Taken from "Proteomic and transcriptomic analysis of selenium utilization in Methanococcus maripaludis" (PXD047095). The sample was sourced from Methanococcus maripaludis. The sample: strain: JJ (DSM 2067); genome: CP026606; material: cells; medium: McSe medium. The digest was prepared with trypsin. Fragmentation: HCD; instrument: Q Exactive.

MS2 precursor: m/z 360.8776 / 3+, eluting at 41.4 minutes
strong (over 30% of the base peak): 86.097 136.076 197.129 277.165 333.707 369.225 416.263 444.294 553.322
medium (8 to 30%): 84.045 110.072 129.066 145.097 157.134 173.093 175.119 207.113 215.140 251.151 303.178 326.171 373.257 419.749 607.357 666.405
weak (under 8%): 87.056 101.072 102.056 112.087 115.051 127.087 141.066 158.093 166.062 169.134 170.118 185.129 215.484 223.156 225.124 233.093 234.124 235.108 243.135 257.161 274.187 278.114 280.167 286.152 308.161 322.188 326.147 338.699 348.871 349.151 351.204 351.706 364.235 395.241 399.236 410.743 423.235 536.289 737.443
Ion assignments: 175.119 is y1 +R; 303.178 is y2 +Q; 416.263 is y3 +L; 553.322 is y4 +H; 277.165 is y4(2+); 666.405 is y5 +I; 333.707 is y5(2+); 737.443 is y6 +A; 369.225 is y6(2+); 419.749 is y7(2+) +T; 280.167 is y7(3+); 243.135 is b2 +EI; 158.093 is y1-NH3; 286.152 is y2-NH3; 399.236 is y3-NH3; 410.743 is y7-H2O(2+); 225.124 is b2-H2O; 326.171 is b3-H2O; 102.056 is a1; 215.140 is a2; 145.097 is int TA-CO; 157.134 is int AI-CO; 173.093 is int TA; 185.129 is int AI; 223.156 is int IH-CO; 251.151 is int IH; 322.188 is int AIH; 364.235 is int IHL; 423.235 is int TAIH; 84.045 is immonium E-H2O; 86.097 is immonium L/I; 101.072 is immonium Q; 110.072 is immonium H; 112.087 is immonium R-NH3
Peptide: EITAIHLQR 0.99
Elemental formula: C47H81N15O14 | Calculated mass: 1079.6087 Da | Precursor mass error: +2.1 ppm | Neutral mass: 1079.611 Da